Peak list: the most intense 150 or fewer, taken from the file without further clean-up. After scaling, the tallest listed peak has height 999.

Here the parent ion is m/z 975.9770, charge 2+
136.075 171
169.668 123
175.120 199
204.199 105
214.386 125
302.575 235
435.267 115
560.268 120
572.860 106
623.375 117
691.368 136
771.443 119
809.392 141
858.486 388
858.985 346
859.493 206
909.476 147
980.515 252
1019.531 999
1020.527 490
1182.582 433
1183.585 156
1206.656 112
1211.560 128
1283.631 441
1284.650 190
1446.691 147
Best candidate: VSFGNYTYPIMQDFLR, high
Mods: none
Molecular formula: C91H131N21O25S
Explained intensity: 53%
Bond coverage: 7 of 15
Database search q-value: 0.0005
Protein: Glucose-methanol-choline oxidoreductase N-terminal domain-containing protein (ASPBRDRAFT_197368, A0A1L9UG76)
Position in protein: 150-165
Taxon: Aspergillus brasiliensis
Precursor neutral mass: 1949.939 Da
Explained peaks:
m/z 1019.531: y8
m/z 1020.527: y8 13C
m/z 1283.631: y10
m/z 1182.582: y9
m/z 175.120: y1
m/z 136.075: immonium Y
m/z 1183.585: y9 13C
m/z 1446.691: y11
m/z 809.392: y6
m/z 435.267: y3

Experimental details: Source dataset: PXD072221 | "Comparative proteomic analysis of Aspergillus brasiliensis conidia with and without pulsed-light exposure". The sample originates from Aspergillus brasiliensis CBS 101740. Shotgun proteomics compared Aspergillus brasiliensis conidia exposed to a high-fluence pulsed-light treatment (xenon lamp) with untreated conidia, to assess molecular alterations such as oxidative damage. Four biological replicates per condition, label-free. Sample conditions: strain: CBS 101740; material: conidia; treatment: untreated control; dose: 0 J/cm2. The digestion used trypsin. Which instrument? Q Exactive HF.